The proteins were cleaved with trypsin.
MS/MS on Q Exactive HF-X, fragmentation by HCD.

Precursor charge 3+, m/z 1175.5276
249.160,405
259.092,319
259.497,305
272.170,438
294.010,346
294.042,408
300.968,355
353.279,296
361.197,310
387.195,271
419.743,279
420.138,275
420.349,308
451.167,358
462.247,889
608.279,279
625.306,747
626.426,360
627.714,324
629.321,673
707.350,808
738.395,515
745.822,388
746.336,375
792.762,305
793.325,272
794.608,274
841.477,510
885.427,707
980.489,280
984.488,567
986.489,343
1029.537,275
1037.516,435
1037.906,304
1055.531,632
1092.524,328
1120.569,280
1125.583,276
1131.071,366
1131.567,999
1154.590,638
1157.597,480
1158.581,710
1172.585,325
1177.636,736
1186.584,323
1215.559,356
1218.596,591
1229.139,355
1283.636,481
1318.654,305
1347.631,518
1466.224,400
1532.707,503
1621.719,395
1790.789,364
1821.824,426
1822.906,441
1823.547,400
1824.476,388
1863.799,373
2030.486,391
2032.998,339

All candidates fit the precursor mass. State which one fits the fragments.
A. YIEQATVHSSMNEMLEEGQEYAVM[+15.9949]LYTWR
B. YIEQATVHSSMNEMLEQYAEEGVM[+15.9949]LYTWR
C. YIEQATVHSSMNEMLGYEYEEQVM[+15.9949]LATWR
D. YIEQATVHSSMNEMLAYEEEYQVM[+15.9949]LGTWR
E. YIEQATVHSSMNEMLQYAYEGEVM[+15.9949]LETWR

A fits best.

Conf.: 99%
Ions assigned: 249.16 is a2 | 361.20 is y2 | 462.25 is y3 | 608.28 is y4-NH3 | 625.31 is y4 | 738.40 is y5 | 745.82 is b13++ | 885.43 is y6 | 984.49 is y7 | 1037.52 is y8-H2O | 1055.53 is y8 | 1154.59 is y9-CH4SO | 1218.60 is y9 | 1283.64 is y10-CH4SO | 1347.63 is y10 | 1532.71 is y12 | 1621.72 is b14 | 1790.79 is y14 | 1863.80 is b16